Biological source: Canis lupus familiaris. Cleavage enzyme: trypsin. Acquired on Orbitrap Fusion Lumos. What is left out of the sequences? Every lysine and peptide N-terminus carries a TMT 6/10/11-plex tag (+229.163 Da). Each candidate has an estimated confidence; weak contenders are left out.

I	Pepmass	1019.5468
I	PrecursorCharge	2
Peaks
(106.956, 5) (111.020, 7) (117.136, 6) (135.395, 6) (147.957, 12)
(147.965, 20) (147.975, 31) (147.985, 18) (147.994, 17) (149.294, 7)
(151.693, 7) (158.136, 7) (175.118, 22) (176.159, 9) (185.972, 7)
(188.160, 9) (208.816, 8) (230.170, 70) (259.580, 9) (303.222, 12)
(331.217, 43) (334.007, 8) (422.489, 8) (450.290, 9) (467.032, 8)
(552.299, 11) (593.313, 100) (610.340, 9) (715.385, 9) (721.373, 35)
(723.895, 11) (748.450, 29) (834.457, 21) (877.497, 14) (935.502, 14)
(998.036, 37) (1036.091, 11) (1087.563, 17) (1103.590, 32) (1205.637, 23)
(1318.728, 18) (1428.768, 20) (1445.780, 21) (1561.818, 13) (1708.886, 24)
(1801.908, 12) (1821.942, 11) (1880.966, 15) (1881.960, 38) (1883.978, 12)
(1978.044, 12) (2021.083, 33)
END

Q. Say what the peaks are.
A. 593.313: b3, 230.170: cleaved tag, 331.217: b1, 721.373: b4, 1103.590: y7, 748.450: y4, 175.118: y1, 1445.780: y10, 834.457: b5, 935.502: b6, 877.497: y5, 303.222: a1, 552.299: y7^2, 450.290: a2

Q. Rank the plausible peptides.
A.
#1 TFDQLTPEESKER (confidence 99%)

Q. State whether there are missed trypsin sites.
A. It contains 1, located after K11.

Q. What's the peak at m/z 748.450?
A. m/z 748.450 represents y4, namely the last 4 residues (SKER), charge 1+.

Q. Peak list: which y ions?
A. y1, y4, y5, y7 and y10.

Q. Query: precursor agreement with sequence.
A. Compared with the calculated m/z (1019.5465), the error amounts to +0.3 ppm.